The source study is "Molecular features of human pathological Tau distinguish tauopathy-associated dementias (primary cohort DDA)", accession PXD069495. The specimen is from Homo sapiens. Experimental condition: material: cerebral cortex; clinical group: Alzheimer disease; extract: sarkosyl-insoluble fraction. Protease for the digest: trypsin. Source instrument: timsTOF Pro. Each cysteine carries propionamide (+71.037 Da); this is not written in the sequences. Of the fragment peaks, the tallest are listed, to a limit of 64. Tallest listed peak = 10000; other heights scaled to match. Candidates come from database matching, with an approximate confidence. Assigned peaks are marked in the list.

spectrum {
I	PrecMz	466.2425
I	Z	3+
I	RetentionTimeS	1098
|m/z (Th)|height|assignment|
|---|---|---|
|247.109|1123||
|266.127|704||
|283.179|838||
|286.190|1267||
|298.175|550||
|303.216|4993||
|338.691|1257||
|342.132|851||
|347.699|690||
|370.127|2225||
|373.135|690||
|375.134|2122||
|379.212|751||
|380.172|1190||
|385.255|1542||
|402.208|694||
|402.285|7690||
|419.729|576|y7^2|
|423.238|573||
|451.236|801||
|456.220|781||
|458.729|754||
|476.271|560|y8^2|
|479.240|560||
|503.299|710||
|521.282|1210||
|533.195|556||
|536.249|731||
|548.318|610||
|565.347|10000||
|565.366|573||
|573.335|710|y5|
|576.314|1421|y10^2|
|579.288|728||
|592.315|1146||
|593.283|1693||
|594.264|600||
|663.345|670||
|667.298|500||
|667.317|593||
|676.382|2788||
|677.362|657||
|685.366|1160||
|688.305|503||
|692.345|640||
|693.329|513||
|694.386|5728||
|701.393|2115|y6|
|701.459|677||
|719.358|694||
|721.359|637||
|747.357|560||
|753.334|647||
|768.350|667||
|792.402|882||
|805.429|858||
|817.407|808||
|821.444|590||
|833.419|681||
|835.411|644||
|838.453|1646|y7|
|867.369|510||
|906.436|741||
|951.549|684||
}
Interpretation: ACAELHQNVNVK
Confidence in the match: strong
Close rivals: none in contention
Modified residues: only the fixed ones
Elemental formula: C58H97N19O19S
Monoisotopic mass: 1395.6929 Da
Mass error: +9.1 ppm
Backbone bonds with an ion: 5 of 11
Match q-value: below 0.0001
From protein: Vacuolar protein sorting-associated protein 35 (VPS35, Q96QK1)
Protein positions: 285-296
Organism: Homo sapiens
Measured neutral mass: 1395.706 Da
Order taken from the database: A1-C2, A3-E4, N8-K12